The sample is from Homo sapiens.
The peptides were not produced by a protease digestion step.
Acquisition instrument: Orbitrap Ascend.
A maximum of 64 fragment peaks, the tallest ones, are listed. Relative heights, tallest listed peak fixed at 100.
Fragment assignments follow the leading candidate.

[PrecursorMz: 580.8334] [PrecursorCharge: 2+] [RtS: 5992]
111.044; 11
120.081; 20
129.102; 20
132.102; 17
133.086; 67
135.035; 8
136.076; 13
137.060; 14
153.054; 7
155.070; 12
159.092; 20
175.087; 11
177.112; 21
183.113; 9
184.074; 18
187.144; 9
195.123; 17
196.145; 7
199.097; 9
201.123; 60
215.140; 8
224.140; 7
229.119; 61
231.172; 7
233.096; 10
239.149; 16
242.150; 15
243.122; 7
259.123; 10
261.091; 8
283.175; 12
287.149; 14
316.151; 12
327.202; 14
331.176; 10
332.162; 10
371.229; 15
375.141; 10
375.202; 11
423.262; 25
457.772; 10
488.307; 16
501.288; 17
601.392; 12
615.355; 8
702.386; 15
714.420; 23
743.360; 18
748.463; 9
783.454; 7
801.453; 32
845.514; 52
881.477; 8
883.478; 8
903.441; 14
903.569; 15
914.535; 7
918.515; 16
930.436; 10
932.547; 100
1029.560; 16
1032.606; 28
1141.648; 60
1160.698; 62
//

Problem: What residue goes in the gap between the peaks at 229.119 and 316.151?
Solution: The observed gap, 87.032, agrees with the residue mass of serine (S), 87.032.

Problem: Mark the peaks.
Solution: y(1) +L = 132.102 | y(2) +V = 231.172 | y(4) +KE = 488.307 | y(5) +L = 601.392 | y(6) +F = 748.463 | y(7) +P = 845.514 | y(7)++ = 423.262 | y(8) +S = 932.547 | b(2) +VE = 229.119 | b(3) +S = 316.151 | b(7) = 801.453 | b(9) +EV = 1029.560 | y(8)-H2O = 914.535 | y(8)-H2O++ = 457.772 | a(2) = 201.123 | internal-SPF = 332.162 | internal-LKE = 371.229 | internal-PFLKE = 615.355 | internal-PFLKEV = 714.420 | immonium F = 120.081

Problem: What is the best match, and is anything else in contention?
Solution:
* VESPFLKEVL (99%)

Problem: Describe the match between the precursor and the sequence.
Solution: The m/z should be 580.8317 in theory, so the error is +2.9 ppm.

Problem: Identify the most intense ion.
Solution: Peak m/z 932.547 -> y(8): the last 8 residues (SPFLKEVL), charge 1+.

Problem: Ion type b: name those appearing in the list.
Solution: b2, b3, b7 and b9.

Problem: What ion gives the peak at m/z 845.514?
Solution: m/z 845.514 is identified as y(7), representing the last 7 residues (PFLKEVL), charge 1+.